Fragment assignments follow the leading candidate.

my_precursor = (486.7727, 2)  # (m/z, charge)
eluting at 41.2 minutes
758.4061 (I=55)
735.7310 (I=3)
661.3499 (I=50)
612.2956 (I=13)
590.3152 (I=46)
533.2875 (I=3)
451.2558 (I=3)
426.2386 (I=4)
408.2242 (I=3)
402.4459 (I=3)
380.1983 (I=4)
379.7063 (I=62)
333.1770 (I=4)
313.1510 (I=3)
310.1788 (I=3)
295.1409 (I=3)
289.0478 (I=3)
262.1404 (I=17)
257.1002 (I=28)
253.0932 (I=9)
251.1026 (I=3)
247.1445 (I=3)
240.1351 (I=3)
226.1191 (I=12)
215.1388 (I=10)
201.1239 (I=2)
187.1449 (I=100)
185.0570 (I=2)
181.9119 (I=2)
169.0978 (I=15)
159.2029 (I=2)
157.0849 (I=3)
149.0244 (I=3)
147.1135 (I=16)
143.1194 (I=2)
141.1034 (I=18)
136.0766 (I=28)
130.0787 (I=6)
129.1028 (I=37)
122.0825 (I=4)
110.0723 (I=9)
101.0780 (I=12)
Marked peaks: y1-H2O at 129.10 | int(PA-CO) at 141.10 | y1 at 147.11 | int(PA) at 169.10 | a2 at 187.14 | int(SL) at 201.12 | b2 at 215.14 | int(PAG) at 226.12 | y2 at 262.14 | int(PAGS) at 313.15 | y3 at 333.18 | y8++ at 379.71 | int(PAGSL) at 426.24 | y6 at 590.32 | y7 at 661.35 | y8 at 758.41
ID: TLPAGSLADK
Posterior probability: 0.99
PTMs: none
Molecular formula: C42H73N11O15
Theoretical neutral mass: 971.5288 Da
Intensity explained: 74%
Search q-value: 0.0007
Residues the ladder does not order: T1-L2, G5-L7

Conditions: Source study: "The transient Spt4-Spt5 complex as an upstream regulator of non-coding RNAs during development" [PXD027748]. Origin (species): Paramecium tetraurelia. Conditions of this sample: material: whole-cell extract; time: beginning of sexual cycle (meiosis); medium: WGP medium, then starved; extract: anti-FLAG immunoprecipitate. The digestion used trypsin. MS/MS acquired on Q Exactive.